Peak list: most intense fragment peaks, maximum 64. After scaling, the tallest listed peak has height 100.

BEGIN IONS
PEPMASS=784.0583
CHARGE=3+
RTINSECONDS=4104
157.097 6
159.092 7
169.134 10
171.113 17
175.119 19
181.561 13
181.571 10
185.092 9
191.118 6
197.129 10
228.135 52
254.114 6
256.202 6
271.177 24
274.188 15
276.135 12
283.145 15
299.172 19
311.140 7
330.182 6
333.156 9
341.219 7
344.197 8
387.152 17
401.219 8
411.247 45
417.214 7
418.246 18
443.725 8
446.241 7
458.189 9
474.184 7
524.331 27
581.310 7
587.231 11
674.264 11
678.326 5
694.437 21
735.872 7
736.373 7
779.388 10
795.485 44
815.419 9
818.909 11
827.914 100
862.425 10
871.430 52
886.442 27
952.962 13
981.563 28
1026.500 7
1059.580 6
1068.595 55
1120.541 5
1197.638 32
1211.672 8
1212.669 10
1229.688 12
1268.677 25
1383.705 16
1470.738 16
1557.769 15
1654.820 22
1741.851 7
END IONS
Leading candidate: GLGAFYSPSSDAESWTK[Acetyl]IHVR (0.99)
Monoisotopic mass: 2349.1390 Da
Share of listed intensity explained: 79%
Bonds covered: 19 of 20
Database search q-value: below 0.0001
Species: Saccharomyces cerevisiae
Precursor neutral mass: 2349.153 Da
Order not shown by the fragments: G1-L2
Fragment annotation: 157.097 -> internal-SP-CO | 159.092 -> Imm-W | 171.113 -> b_2 | 175.119 -> y_1 | 185.092 -> internal-SP | 228.135 -> b_3 | 271.177 -> a_4 | 274.188 -> y_2 | 276.135 -> internal-GAF | 283.145 -> internal-FY-CO | 299.172 -> b_4 | 311.140 -> internal-FY | 387.152 -> internal-PSSD | 411.247 -> y_3 | 418.246 -> a_5 | 446.241 -> b_5 | 458.189 -> internal-PSSDA | 524.331 -> y_4 | 587.231 -> internal-PSSDAE | 678.326 -> b_7-H2O | 694.437 -> y_5 | 735.872 -> y_12 2+ | 736.373 -> y_12 2+ iso1 | 779.388 -> y_13 2+ | 795.485 -> y_6 | 818.909 -> y_14-H2O 2+ | 827.914 -> y_14 2+ | 871.430 -> y_15 2+ | 952.962 -> y_16 2+ | 981.563 -> y_7 | 1026.500 -> y_17 2+ | 1068.595 -> y_8 | 1197.638 -> y_9 | 1268.677 -> y_10 | 1383.705 -> y_11 | 1470.738 -> y_12 | 1557.769 -> y_13 | 1654.820 -> y_14 | 1741.851 -> y_15

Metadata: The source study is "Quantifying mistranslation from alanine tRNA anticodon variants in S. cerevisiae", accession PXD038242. Organism: Saccharomyces cerevisiae. For digestion, trypsin was used. Note that the data were acquired on Orbitrap Eclipse with HCD fragmentation.